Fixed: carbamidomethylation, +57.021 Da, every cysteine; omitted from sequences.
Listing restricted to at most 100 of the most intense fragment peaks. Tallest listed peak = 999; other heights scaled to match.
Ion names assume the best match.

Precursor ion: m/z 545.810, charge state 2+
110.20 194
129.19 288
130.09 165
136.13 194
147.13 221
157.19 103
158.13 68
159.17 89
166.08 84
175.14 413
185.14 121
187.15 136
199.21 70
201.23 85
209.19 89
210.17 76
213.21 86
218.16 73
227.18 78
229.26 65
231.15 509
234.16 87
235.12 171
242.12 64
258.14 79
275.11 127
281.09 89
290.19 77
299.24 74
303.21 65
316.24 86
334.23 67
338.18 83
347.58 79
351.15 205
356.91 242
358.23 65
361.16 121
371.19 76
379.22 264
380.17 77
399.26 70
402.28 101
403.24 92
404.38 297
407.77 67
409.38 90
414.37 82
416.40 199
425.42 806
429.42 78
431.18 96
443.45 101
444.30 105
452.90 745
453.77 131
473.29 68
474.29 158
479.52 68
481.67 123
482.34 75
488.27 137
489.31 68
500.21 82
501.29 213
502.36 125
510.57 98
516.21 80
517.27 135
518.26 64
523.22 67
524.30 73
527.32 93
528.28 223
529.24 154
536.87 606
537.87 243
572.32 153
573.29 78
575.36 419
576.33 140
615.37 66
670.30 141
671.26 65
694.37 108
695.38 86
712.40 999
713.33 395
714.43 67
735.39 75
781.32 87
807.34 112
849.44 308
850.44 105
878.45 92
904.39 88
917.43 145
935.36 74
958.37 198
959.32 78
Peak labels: y1 = 175.14, y4 = 474.29, y5 = 575.36, y6 = 712.40, y7 = 849.44, y7 2+ = 425.42, y9 2+ = 517.27, b2 = 129.19, b3 = 242.12, b4 = 379.22, b5 = 516.21, y6-H2O = 694.37, a4 = 351.15, b4-H2O or y3 = 361.16, precursor-H2O 2+ = 536.87, imm. H = 110.20, b4 M+1 = 380.17, y5 M+1 = 576.33, y6 M+1 = 713.33, y7 M+1 = 850.44
Match: GAIHHTISVR (0.99)
Chemical formula: C47H79N17O13; Explained intensity: 38%; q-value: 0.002; Source protein: Neuronal cell adhesion molecule (NRCAM, Q92823); Position in protein: 347-356; Specificity: one end was not made by the enzyme

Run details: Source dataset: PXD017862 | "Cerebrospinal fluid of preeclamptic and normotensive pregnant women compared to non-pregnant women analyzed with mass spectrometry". Sample: Homo sapiens. Sample details: material: cerebrospinal fluid. The digestion used trypsin. The spectra come from Orbitrap Fusion Lumos, and fragmentation was by HCD. MS2 resolution: low (0.5 m/z tolerance).